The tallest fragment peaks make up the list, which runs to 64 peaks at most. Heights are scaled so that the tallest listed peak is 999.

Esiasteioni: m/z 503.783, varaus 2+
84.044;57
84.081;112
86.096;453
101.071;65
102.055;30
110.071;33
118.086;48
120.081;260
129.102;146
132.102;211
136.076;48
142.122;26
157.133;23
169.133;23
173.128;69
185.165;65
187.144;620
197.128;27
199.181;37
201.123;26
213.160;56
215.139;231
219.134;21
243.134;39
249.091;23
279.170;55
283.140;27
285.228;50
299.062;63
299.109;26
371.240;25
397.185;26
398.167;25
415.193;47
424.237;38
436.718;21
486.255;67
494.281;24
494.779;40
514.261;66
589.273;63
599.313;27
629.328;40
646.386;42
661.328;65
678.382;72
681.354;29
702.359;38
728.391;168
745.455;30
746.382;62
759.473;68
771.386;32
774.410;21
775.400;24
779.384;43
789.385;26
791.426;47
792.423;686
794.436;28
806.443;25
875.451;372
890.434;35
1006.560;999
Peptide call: TLNGKDVFI
Probability: 99%
Close rivals: none
Theoretical neutral mass: 1005.5495 Da | Share of listed intensity explained: 64% | Bonds covered: 5 of 8 | From protein: Ankyrin repeat domain-containing protein 27 (ANKRD27, Q96NW4) | Protein's organism: Homo sapiens | Neutral mass: 1005.551 Da | Order taken from the database: T1-L2, G4-D6
Peak annotations:
m/z 84.08: immonium K-NH3
m/z 86.10: immonium L/I
m/z 120.08: immonium F
m/z 132.10: y1
m/z 187.14: a2
m/z 197.13: b2-H2O
m/z 215.14: b2
m/z 279.17: y2
m/z 415.19: internal NGKD
m/z 494.78: p-H2O^2+
m/z 629.33: b6
m/z 678.38: y6
m/z 728.39: b7
m/z 774.41: y7-H2O
m/z 775.40: y7-NH3
m/z 792.42: y7
m/z 1006.56: p

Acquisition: Sample species: Homo sapiens. Sample details: run type: fraction series; strain: SK-N-MC expressing HLA-A*02:01; material: cells; health: Ewing sarcoma; treatment: untreated; extract: HLA class I peptides (bb7.2 immunoprecipitation); fraction: 2. No enzymatic digestion preceded the measurement of these peptides. Spectra were acquired on Orbitrap Fusion.